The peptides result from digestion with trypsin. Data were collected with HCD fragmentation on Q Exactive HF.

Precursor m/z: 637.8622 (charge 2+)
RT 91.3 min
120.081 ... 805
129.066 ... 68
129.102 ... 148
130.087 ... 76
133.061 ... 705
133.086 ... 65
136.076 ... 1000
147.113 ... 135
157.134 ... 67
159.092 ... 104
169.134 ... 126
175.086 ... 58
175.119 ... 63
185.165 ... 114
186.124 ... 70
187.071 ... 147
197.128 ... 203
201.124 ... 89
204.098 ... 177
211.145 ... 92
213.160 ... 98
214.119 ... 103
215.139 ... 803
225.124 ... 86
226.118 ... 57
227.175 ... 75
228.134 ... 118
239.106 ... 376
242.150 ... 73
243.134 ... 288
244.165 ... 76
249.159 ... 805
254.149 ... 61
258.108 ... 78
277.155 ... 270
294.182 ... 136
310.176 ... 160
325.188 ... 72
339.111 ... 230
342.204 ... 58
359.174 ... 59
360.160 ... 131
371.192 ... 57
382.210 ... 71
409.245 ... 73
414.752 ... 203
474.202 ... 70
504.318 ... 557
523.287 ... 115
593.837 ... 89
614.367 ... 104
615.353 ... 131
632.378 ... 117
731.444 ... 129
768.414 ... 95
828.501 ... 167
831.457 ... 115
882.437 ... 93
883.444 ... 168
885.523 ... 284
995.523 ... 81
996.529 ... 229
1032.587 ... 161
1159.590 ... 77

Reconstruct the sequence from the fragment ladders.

Converting the precursor at m/z 637.8622 (2+) to neutral mass gives 1273.710 Da.

We read the y series from the C-terminus, starting from water plus a proton (19.018):
y1 147.113: +128.095 = K
y2 294.182: +147.069 = F
y4 504.318: +210.136 = perhaps L/I + P (order unknown)
y5 632.378: +128.060 = Q
y6 731.444: +99.066 = V
y7 828.501: +97.057 = P
y8 885.523: +57.022 = G
y9 1032.587: +147.064 = F
Step from the final y ion to the whole peptide (MH+): 242.13 = perhaps E + L/I, or K + N (order unknown)

So far the sequence reads [242.13 Da]FGPVQ[210.136 Da]FK, with masses in place of the unread parts.

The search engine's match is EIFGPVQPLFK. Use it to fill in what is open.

Gap 242.13 -> EI (242.127)
Gap 210.136 -> PL (210.137)
The peptide's calculated mass is 1273.707 Da.

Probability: 99%
Peak labels: imm F at 120.08 | a_2 at 215.14 | y_4 at 504.32 | b_2 at 243.13 | y_8 at 885.52 | y_2-17 at 277.16 | y_7^2 at 414.75 | y_7 at 828.50 | y_9 at 1032.59 | y_1-18 at 129.10 | y_2 at 294.18 | y_1 at 147.11 | y_5-17 at 615.35 | y_6 at 731.44 | y_5 at 632.38 | b_2-18 at 225.12 | y_1-17 at 130.09 | int. PVQ at 325.19 | int. GPVQ at 382.21 | int. GPV at 254.15